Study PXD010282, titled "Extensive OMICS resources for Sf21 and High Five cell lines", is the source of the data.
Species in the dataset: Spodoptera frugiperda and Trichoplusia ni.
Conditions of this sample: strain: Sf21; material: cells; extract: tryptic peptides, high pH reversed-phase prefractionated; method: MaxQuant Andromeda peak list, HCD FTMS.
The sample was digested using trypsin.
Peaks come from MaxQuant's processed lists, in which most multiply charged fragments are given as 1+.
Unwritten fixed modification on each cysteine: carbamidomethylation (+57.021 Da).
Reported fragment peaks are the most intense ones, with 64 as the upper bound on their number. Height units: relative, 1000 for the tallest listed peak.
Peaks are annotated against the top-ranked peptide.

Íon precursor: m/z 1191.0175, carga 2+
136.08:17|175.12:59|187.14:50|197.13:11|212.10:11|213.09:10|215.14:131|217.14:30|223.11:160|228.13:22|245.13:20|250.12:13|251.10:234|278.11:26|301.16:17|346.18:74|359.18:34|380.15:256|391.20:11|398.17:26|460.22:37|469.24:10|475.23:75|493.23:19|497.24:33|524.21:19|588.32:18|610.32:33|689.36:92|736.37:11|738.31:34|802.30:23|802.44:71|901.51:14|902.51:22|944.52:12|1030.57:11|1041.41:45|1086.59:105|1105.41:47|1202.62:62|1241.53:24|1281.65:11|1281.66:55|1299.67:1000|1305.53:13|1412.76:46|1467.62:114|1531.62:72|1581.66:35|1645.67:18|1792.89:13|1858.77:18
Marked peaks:
| m/z | ion |
|---|---|
| 175.12 | y1 +R |
| 524.21 | y4 +M[Oxidation]SD |
| 802.30 | y6 +YD |
| 1105.41 | y9 +STD |
| 1305.53 | y11 +TV |
| 1531.62 | y13 +PE |
| 1645.67 | y14 +N |
| 215.14 | b2 +TI |
| 346.18 | b3 +M |
| 736.37 | b6 +INY |
| 460.22 | y4-CH4SO |
| 738.31 | y6-CH4SO |
| 1041.41 | y9-CH4SO |
| 1241.53 | y11-CH4SO |
| 1467.62 | y13-CH4SO |
| 1581.66 | y14-CH4SO |
| 1858.77 | y16-CH4SO |
| 197.13 | b2-H2O |
| 187.14 | a2 |
| 136.08 | imm(Y) |
Hits: {"TIMINYNPETVSTDYDM[Oxidation]SDR": "90%"}
Monoisotopic mass: 2380.0199 Da
Bonds covered: 9 of 19
Observed mass: 2380.020 Da